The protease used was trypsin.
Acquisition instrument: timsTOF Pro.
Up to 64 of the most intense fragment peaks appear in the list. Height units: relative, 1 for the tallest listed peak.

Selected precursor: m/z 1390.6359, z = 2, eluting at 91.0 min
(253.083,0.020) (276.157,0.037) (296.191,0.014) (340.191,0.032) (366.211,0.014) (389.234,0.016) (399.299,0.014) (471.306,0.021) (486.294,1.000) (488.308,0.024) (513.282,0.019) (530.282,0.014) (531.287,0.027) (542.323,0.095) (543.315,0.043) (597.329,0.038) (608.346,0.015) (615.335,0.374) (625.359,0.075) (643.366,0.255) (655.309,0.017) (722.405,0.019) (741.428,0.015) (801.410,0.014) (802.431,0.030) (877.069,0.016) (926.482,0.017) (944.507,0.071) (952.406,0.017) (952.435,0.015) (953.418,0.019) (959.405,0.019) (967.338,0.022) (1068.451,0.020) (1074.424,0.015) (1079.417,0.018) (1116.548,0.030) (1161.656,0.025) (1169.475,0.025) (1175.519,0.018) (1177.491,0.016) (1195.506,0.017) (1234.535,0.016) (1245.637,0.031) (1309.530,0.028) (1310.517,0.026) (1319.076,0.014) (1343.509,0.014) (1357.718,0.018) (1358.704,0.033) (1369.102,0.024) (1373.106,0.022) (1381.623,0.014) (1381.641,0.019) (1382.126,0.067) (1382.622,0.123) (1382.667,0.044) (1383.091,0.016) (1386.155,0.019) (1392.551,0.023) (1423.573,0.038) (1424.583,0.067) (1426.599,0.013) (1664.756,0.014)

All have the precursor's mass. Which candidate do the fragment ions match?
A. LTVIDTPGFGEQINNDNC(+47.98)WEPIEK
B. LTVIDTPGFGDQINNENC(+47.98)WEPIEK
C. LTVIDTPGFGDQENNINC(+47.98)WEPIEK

The answer is B. Matched fragment ions of the b and y series: 10 for A, 15 for B and 11 for C.

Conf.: probable
Ions assigned: 486.294 = y4, 615.335 = y5, 643.366 = b6, 1382.622 = p-NH3^2 isotope, 542.323 = b5, 625.359 = b6-H2O, 944.507 = b9, 1382.126 = p-NH3^2, 597.329 = y5-H2O, 1423.573 = y11, 276.157 = y2, 1116.548 = b11, 1309.530 = y10, 953.418 = y7 isotope, 722.405 = b7-H2O, 1381.641 = p-H2O^2, 1357.718 = b13, 926.482 = b9-H2O, 952.406 = y7, 1195.506 = y9, 1177.491 = y20^2, 389.234 = y3, 296.191 = b3-H2O, 801.410 = y6